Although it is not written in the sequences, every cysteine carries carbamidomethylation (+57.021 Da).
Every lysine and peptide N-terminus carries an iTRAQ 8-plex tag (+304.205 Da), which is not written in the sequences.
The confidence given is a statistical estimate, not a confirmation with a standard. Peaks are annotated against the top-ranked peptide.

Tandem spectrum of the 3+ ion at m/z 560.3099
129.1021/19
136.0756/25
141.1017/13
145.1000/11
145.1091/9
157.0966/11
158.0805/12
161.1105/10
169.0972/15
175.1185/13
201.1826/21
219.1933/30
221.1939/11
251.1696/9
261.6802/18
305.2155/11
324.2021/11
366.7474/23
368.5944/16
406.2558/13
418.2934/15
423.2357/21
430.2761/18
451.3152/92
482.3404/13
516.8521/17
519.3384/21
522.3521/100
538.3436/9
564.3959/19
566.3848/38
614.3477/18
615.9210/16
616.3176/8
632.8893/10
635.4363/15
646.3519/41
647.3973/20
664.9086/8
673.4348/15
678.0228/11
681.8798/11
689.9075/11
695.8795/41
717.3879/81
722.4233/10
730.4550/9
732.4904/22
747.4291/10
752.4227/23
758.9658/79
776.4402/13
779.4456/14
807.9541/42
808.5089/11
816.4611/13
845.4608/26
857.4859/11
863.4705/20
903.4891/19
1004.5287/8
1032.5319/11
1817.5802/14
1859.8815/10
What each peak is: 175.12 y1 | 305.22 cleaved tag | 406.26 b1 | 430.28 y4 | 519.34 b2 | 646.35 y6 | 647.40 b3 | 717.39 y7 | 776.44 b4 | 816.46 y8 | 845.46 b5-H2O | 863.47 b5 | 903.49 y9 | 1032.53 y10
Match: TLQESVASELAAR (prob. 99%)
Mods: only the fixed ones | Calculated mass: 1677.9204 Da | Error: -7.5 ppm | Bond coverage: 9 of 12 | Organism: Phaeodactylum tricornutum | Measured neutral mass: 1677.908 Da

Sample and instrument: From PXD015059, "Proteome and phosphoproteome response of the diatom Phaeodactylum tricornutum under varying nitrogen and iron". Origin (species): Phaeodactylum tricornutum. The diatom Phaeodactylum tricornutum was grown under varying iron levels over a diel cycle, or under short-term nitrogen changes with different nitrogen sources. The proteome and phosphoproteome were profiled with iTRAQ labelling to find phosphorylation changes tied to nutrient status. Sample details: material: cells; fraction: fraction 1. What were the spectra measured on? LTQ Orbitrap Velos.